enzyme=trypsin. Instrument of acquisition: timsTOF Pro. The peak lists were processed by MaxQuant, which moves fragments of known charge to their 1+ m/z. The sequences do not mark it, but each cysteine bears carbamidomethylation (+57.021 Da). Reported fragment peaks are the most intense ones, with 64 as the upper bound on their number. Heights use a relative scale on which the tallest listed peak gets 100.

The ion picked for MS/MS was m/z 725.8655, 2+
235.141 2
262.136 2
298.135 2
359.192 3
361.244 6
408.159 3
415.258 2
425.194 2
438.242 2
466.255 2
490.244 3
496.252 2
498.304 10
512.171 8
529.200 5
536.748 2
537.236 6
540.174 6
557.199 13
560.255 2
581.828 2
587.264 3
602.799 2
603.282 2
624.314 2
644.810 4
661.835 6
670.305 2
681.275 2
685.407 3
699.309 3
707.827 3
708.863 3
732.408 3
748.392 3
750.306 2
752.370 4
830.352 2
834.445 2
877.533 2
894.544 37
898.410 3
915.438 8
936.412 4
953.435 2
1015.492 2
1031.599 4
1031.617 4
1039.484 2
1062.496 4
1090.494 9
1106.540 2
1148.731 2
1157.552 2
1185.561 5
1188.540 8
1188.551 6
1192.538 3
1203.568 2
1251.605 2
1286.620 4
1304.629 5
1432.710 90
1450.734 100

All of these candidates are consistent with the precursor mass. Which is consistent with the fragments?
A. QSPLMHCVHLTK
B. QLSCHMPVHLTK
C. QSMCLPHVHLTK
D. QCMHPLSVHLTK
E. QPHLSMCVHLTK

Option: D; peptide: QCMHPLSVHLTK.

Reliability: confident
Interpreted peaks: 361.244 [y3+], 498.304 [y4+], 894.544 [y8+], 1031.599 [y9+], 581.828 [y10++], 661.835 [y11++], 557.199 [b4+], 953.435 [b8+], 1090.494 [b9+], 1203.568 [b10+], 1304.629 [b11+], 540.174 [b4-NH3+], 750.306 [b6-NH3+], 936.412 [b8-NH3+], 536.748 [b9-H2O++], 537.236 [b9-NH3++], 1185.561 [b10-H2O+], 1286.620 [b11-H2O+], 529.200 [a4+], 1062.496 [a9+], 1450.734 [prec+]